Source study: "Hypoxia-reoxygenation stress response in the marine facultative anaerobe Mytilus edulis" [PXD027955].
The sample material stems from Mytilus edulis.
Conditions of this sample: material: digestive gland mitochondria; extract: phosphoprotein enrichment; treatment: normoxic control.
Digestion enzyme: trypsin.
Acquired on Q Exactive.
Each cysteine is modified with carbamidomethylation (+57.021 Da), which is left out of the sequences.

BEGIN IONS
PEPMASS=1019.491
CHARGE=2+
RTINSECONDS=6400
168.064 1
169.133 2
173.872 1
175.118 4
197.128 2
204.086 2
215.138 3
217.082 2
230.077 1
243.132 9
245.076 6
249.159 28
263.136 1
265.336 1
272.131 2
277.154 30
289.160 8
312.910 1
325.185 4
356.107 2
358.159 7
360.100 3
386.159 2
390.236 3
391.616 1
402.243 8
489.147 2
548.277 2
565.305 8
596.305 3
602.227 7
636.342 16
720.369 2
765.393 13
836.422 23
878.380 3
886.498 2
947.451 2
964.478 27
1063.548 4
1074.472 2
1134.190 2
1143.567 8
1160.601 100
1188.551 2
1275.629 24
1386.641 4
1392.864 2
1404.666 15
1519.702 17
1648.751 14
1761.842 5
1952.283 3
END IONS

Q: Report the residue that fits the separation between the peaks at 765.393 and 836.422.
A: It works out to 71.029, which fits alanine (A) (residue mass 71.037).

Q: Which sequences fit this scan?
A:
1. LYLEDEDPVQAEAYINR, 99%

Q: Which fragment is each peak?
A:
y10	1160.601
b2	277.154
a2	249.159
y8	964.478
y11	1275.629
y7	836.422
y13	1519.702
y5	636.342
y12	1404.666
y14	1648.751
y6	765.393
internal LE	243.132
y2	289.160
y10-NH3	1143.567
y4	565.305
y3	402.243
internal LED	358.159
internal ED	245.076
y1	175.118
internal PVQ	325.185
y9	1063.548
internal LE-CO	215.138
internal DED	360.100
b3	390.236
b7	878.380
internal PVQAEA	596.305
y8-NH3	947.451
internal PV	197.128
y2-NH3	272.131
y4-NH3	548.277
internal EDED	489.147
internal ED-CO	217.082
internal PV-CO	169.133

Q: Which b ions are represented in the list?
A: b2, b3 and b7.

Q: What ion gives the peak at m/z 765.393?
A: The ion y6 accounts for m/z 765.393: the last 6 residues (EAYINR), charge 1+.

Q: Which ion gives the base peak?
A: m/z 1160.601 corresponds to y10, i.e. the last 10 residues (PVQAEAYINR), charge 1+.

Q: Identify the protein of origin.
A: COP9 signalosome complex subunit 4 (MEDL_24758, A0A8S3RWI4), residues 667 to 683.